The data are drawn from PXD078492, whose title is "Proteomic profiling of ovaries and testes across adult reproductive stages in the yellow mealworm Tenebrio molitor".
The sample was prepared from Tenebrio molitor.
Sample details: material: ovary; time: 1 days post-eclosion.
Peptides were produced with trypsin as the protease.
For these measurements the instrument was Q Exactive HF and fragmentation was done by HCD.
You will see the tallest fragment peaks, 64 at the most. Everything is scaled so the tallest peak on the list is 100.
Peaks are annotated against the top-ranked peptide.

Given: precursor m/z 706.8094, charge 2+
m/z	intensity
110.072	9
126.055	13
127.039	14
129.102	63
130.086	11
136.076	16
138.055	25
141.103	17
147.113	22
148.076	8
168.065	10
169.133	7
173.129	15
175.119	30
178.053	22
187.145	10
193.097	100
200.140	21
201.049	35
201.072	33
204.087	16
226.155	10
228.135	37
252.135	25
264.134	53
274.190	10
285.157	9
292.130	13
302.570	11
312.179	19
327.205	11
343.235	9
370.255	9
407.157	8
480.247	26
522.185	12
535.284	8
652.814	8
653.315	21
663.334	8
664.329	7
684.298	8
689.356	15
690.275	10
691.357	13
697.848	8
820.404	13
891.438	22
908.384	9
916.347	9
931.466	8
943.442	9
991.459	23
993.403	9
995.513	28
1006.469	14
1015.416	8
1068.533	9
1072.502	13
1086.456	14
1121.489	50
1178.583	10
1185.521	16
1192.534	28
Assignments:
| m/z | ion |
|---|---|
| 193.097 | a1 |
| 129.102 | y1-H2O |
| 264.134 | a2 |
| 1121.489 | y9 |
| 1192.534 | y10 |
| 147.113 | y1 |
| 891.438 | y7 |
| 136.076 | Y immonium |
| 1006.469 | y8 |
| 292.130 | b2 |
| 820.404 | y6 |
| 691.357 | y5 |
| 522.185 | b4 |
| 130.086 | y1-NH3 |
| 407.157 | b3 |
Peptide matches:
* [Carbamidomethyl]-YADDAEEQMRK [likely]